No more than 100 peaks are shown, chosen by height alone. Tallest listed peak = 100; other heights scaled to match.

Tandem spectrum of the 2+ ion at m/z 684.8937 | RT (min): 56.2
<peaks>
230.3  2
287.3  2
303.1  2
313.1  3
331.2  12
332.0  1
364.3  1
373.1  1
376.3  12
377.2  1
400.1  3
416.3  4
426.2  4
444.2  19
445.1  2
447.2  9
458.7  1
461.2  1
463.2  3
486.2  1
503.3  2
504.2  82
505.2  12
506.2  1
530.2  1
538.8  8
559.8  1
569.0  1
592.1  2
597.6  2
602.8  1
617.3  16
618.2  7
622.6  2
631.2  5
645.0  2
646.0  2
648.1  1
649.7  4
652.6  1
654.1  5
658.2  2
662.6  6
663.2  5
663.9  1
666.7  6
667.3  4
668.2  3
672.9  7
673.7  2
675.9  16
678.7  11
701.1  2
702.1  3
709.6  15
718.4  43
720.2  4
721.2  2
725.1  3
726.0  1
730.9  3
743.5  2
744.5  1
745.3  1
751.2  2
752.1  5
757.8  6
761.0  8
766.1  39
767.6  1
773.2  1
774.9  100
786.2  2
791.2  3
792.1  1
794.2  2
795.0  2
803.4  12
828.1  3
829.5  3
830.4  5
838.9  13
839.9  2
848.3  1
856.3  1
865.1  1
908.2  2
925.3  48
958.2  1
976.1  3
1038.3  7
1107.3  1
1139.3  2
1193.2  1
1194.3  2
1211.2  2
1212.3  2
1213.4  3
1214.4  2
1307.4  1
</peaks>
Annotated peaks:
m/z 331.2: b1
m/z 416.3: a2
m/z 426.2: b2-H2O
m/z 444.2: b2
m/z 445.1: b2 isotope
m/z 447.2: y4
m/z 463.2: y9++
m/z 504.2: y5
m/z 505.2: y5 isotope
m/z 675.9: prec-H2O++
m/z 925.3: y9
Candidates:
- (tmt)-TLPPLNGGQSR - 0.99
Modifications: a TMT 6/10/11-plex tag on the N-terminus
Formula: C56[13C]4H102N17[15N]O18
Precursor mass error: +0.3 ppm
Cleavages seen: 4 of 10
Protein: Adenylate kinase isoenzyme 5 (Ak5, Q920P5)
Residues: 66-76
Species: Mus musculus
Neutral mass: 1367.773 Da

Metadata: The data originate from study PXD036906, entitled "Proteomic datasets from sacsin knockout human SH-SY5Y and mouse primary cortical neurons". Sample source (organism): Mus musculus. Enzyme: trypsin. Fragmentation mode: CID. Fragment tolerance: 0.5 m/z.